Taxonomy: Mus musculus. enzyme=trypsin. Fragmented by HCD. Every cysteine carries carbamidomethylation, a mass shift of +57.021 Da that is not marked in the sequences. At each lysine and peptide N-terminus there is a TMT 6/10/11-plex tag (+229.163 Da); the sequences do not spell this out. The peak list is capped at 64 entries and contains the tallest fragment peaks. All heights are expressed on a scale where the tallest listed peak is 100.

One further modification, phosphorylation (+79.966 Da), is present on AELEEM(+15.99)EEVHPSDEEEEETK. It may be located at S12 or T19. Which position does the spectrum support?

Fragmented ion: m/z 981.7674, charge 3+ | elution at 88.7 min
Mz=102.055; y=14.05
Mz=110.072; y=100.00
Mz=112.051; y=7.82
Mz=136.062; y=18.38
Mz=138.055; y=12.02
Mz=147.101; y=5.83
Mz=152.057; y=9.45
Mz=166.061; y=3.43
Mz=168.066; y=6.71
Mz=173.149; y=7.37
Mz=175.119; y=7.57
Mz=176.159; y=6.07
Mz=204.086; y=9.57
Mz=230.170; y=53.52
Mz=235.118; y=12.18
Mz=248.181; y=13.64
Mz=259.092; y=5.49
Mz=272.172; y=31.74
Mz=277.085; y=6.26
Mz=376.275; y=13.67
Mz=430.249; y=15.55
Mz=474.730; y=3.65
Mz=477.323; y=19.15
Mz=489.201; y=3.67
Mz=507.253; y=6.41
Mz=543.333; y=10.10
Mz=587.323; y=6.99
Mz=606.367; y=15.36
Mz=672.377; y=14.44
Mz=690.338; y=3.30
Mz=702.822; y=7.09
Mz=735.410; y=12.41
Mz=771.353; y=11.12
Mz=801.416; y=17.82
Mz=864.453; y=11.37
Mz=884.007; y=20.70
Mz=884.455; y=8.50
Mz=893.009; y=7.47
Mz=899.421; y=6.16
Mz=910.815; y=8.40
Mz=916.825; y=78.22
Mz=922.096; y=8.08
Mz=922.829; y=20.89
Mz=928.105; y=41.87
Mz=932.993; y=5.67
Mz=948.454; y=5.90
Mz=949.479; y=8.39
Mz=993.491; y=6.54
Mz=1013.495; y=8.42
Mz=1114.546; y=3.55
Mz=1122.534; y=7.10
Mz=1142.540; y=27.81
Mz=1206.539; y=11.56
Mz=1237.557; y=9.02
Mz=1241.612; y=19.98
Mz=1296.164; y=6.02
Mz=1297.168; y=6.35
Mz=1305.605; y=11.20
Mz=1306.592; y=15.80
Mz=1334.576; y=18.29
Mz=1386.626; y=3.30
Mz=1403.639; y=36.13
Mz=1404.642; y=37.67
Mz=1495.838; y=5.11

The site that agrees with y(2) at 477.323, y(3) at 606.367 and y(4) at 735.410 is S12 and not T19. S12 bears the modification, and the peptide is AELEEM(+15.99)EEVHPS(+79.97)DEEEEETK.

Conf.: firm, 99%
Peak annotations:
mz,ion
102.055,Imm-E
110.072,Imm-H
230.170,whole tag
376.275,y(1)
430.249,b(2)
477.323,y(2)
543.333,b(3)
606.367,y(3)
672.377,b(4)
735.410,y(4)
801.416,b(5)
864.453,y(5)
884.455,b(6)-CH4SO
948.454,b(6)
993.491,y(6)
1013.495,b(7)-CH4SO
1122.534,y(7)
1142.540,b(8)-CH4SO
1206.539,b(8)
1237.557,y(8)
1241.612,b(9)-CH4SO
1305.605,b(9)
1306.592,y(9)-H3PO4
1403.639,y(10)-H3PO4
1404.642,y(10)-H3PO4 M+1